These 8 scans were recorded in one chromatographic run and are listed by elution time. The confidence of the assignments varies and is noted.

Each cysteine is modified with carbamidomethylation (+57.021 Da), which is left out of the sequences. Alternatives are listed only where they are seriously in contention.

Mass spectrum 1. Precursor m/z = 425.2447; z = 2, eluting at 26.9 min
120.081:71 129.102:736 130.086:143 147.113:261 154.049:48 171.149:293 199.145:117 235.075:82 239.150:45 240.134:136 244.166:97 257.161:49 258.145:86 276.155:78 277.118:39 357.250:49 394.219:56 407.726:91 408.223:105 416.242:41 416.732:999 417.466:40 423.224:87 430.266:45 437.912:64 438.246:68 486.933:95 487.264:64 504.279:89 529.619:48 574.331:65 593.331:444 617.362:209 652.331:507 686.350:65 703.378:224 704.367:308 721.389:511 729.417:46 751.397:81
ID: KQGLFEK
Estimated probability: 99%
Could also be: none in contention
PTMs: none
Precursor error: -0.9 ppm
From protein: Echinoderm microtubule-associated protein-like 1 (EML1, O00423)
Precursor neutral mass: 848.475 Da
Matched peaks:
147.113,y1
276.155,y2
423.224,y3
593.331,y5
721.389,y6
257.161,b2
574.331,b5
703.378,b6
129.102,y1-H2O
130.086,y1-NH3
258.145,y2-H2O
704.367,y6-NH3
239.150,b2-H2O
240.134,b2-NH3
686.350,b6-NH3
416.242,prec-H2O++
416.732,prec-NH3++
277.118,internal FE
120.081,imm. F

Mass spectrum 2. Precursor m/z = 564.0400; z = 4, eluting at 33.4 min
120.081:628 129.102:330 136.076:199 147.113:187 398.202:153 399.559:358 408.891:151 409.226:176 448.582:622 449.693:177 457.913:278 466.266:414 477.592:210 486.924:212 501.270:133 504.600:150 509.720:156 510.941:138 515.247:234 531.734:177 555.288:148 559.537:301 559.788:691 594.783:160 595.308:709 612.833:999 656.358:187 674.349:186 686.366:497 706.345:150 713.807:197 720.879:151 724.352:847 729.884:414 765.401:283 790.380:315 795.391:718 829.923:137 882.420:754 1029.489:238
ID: KNSESKPKEPVFSAEEGYVK
Estimated probability: 90%
Could also be: none in contention
PTMs: none
Precursor error: -0.7 ppm
From protein: Echinoderm microtubule-associated protein-like 1 (EML1, O00423)
Precursor neutral mass: 2252.131 Da
Matched peaks:
147.113,y1
466.266,y4
595.308,y5
724.352,y6
795.391,y7
398.202,y7++
882.420,y8
1029.489,y9
515.247,y9++
674.349,b6
612.833,b11++
408.891,b11+++
686.366,b12++
457.913,b12+++
729.884,b13++
486.924,b13+++
765.401,b14++
829.923,b15++
129.102,y1-H2O
706.345,y6-H2O
720.879,b13-H2O++
559.537,prec-H2O++++
559.788,prec-NH3++++
120.081,imm. F
136.076,imm. Y
409.226,b11+++ iso1

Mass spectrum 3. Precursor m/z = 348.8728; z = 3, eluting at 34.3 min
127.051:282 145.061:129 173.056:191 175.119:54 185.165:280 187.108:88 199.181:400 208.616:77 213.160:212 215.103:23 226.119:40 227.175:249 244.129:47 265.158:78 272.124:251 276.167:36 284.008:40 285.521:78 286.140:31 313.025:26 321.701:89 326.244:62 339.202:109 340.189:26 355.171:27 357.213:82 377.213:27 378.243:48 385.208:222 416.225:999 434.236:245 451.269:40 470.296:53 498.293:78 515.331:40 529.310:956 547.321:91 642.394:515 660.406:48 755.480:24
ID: GDVILIGTTR
Estimated probability: 99%
Could also be: none in contention
PTMs: none
Precursor error: -0.9 ppm
From protein: Echinoderm microtubule-associated protein-like 1 (EML1, O00423)
Precursor neutral mass: 1043.597 Da
Matched peaks:
175.119,y1
276.167,y2
377.213,y3
434.236,y4
547.321,y5
660.406,y6
173.056,b2
272.124,b3
385.208,b4
498.293,b5
416.225,y4-H2O
208.616,y4-H2O++
529.310,y5-H2O
265.158,y5-H2O++
642.394,y6-H2O
321.701,y6-H2O++
755.480,y7-H2O
378.243,y7-H2O++
145.061,a2
244.129,a3
357.213,a4
470.296,a5
185.165,internal VI-CO
187.108,internal DV-CO
199.181,internal IL-CO
213.160,internal VI
215.103,internal DV
227.175,internal IL
326.244,internal VIL

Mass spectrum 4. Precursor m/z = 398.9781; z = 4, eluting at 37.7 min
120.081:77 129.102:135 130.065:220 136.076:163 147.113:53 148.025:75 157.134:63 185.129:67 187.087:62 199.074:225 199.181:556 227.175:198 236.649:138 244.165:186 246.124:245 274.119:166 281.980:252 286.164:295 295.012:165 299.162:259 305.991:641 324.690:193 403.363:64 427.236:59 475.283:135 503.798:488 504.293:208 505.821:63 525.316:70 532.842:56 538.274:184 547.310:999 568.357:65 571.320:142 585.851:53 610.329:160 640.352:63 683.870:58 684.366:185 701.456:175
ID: LISWSGNYQKLRK
Estimated probability: 99%
Could also be: none in contention
PTMs: none
Precursor error: -0.1 ppm
From protein: Echinoderm microtubule-associated protein-like 1 (EML1, O00423)
Precursor neutral mass: 1591.883 Da
Matched peaks:
147.113,y1
475.283,y7++
503.798,y8++
547.310,y9++
640.352,y10++
427.236,y10+++
683.870,y11++
227.175,b2
129.102,y1-H2O
199.181,a2
136.076,imm. Y

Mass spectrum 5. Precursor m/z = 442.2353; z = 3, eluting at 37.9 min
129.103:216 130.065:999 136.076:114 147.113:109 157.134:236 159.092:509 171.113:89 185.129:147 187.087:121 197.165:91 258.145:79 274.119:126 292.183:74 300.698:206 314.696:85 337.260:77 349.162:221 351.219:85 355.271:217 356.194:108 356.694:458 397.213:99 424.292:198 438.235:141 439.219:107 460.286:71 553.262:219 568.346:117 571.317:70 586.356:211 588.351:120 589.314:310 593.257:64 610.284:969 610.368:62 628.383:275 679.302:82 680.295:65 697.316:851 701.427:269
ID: KLISWSGNYQ[+0.9840]K
Estimated probability: 65%
Could also be: KLISWSGN[+0.9840]YQK 35%
From protein: Echinoderm microtubule-associated protein-like 1 (EML1, O00423)
Precursor neutral mass: 1323.684 Da
Matched peaks for the first candidate:
147.113,y1
439.219,y3
553.262,y4
610.284,y5
697.316,y6
349.162,y6++
355.271,b3
628.383,b5
314.696,b5++
129.103,y1-H2O
258.145,y2-H2O
593.257,y5-NH3
679.302,y6-H2O
680.295,y6-NH3
337.260,b3-H2O
424.292,b4-H2O
610.368,b5-H2O
274.119,internal SW
136.076,imm. Y
159.092,imm. W

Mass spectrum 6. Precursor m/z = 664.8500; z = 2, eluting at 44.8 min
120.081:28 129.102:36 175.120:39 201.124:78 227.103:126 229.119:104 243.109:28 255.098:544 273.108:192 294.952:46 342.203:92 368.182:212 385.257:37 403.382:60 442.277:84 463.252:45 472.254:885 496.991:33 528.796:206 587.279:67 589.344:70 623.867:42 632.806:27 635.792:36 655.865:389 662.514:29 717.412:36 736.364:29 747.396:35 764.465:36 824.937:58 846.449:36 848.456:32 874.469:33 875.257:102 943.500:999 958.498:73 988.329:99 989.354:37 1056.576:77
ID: [+42.0106]-TEIPEQFGPIR
Estimated probability: 90%
Could also be: none in contention
PTMs: acetylation on the N-terminus
Precursor error: +6.2 ppm
From protein: Echinoderm microtubule-associated protein-like 1 (EML1, O00423)
Precursor neutral mass: 1327.685 Da
Matched peaks:
175.120,y1
385.257,y3
442.277,y4
589.344,y5
717.412,y6
846.449,y7
943.500,y8
472.254,y8++
1056.576,y9
528.796,y9++
273.108,b2
463.252,y8-H2O++
255.098,b2-H2O
368.182,b3-H2O
227.103,internal PE
120.081,imm. F

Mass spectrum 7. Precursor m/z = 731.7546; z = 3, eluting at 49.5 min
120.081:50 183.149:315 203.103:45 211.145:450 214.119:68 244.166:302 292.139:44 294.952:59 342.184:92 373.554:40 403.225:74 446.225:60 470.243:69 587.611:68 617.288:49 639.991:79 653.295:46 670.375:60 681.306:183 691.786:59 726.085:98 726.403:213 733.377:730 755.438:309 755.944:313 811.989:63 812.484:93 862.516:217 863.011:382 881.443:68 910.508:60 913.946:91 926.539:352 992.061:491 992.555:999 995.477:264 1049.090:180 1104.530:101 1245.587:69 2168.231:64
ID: PLMQTLPLRTTVNNGTVLPK
Estimated probability: 90%
Could also be: none in contention
PTMs: none
Precursor error: +3.1 ppm
From protein: Echinoderm microtubule-associated protein-like 1 (EML1, O00423)
Precursor neutral mass: 2192.242 Da
Matched peaks:
244.166,y2
755.438,y14++
811.989,y15++
862.516,y16++
926.539,y17++
992.061,y18++
211.145,b2
342.184,b3
470.243,b4
910.508,b17-NH3++
183.149,a2
726.085,prec-NH3+++
755.944,y14++ iso1
812.484,y15++ iso1
863.011,y16++ iso1
992.555,y18++ iso1

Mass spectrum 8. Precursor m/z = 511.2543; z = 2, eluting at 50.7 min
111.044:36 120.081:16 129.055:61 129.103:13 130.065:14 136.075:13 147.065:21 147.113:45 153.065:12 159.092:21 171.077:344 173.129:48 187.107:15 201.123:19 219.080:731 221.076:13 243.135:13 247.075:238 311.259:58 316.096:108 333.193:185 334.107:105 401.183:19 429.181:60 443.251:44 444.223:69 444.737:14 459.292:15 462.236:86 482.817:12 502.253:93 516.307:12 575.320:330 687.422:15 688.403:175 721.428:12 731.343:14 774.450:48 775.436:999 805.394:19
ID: DMSIIQ[+0.9840]WK
Estimated probability: 99%
Could also be: none in contention
PTMs: deamidation on Q6
Precursor error: -0.9 ppm
From protein: Echinoderm microtubule-associated protein-like 4 (EML4, Q9HC35)
Precursor neutral mass: 1020.494 Da
Matched peaks:
147.113,y1
333.193,y2
462.236,y3
575.320,y4
688.403,y5
775.436,y6
247.075,b2
334.107,b3
129.103,y1-H2O
444.223,y3-H2O
444.737,y7-H2O++
316.096,b3-H2O
429.181,b4-H2O
219.080,a2
502.253,prec-H2O++
173.129,internal SI-CO
201.123,internal SI
243.135,internal IQ[+0.9840]
443.251,internal SIIQ[+0.9840]
159.092,imm. W

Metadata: The biological material was derived from Homo sapiens. The sample was digested using trypsin. Fragment ions were generated by HCD.